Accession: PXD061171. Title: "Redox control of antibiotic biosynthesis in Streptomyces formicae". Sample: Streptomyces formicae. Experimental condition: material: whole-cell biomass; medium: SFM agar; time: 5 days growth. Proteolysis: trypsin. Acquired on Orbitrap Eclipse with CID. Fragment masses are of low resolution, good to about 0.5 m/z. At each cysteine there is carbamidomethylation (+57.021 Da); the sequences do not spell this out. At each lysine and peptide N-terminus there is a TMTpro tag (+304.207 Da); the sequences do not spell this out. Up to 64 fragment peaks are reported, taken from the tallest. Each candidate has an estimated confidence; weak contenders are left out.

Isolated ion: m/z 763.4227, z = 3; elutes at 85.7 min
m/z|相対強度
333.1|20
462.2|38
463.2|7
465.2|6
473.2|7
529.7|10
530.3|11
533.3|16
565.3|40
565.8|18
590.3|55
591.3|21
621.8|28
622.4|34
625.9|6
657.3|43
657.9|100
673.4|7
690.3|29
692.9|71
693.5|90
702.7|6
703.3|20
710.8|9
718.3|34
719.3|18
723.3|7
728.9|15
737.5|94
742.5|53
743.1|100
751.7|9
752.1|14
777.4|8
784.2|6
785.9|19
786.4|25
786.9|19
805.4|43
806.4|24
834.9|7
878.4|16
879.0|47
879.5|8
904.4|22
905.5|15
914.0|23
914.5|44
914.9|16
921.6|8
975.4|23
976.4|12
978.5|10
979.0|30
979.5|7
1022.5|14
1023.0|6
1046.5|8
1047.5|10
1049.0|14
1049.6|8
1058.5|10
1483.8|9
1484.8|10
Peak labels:
333.1 → y(3)
462.2 → y(4)
533.3 → y(5)
590.3 → y(6)
718.3 → y(7)
805.4 → y(8)
904.4 → y(9)
975.4 → y(10)
1046.5 → y(11)
673.4 → b(4)
465.2 → b(8) 2+
1058.5 → b(9)
565.3 → b(10) 2+
621.8 → b(11) 2+
657.3 → b(12) 2+
692.9 → b(13) 2+
1483.8 → b(14)
742.5 → b(14) 2+
786.4 → b(15) 2+
879.0 → b(17) 2+
914.5 → b(18) 2+
978.5 → b(19) 2+
1022.5 → b(20) 2+
463.2 → y(4) isotope
591.3 → y(6) isotope
719.3 → y(7) isotope
806.4 → y(8) isotope
905.5 → y(9) isotope
976.4 → y(10) isotope
1484.8 → b(14) isotope
First choice: AVVVAGGAEALAAVSQGAESAR (highly likely, 90%)
Mods: only the fixed ones | Chemical formula: C91[13C]7H167N27[15N]2O33 | Precursor mass error: +0.3 ppm | Cleavages seen: 14 of 21 | From protein: Malonyl CoA-acyl carrier protein transacylase (KY5_7334, A0A291QLB3) | Position in protein: 1254-1275 | Stretches of unproven order: A1-V4, A5-A8, A21-R22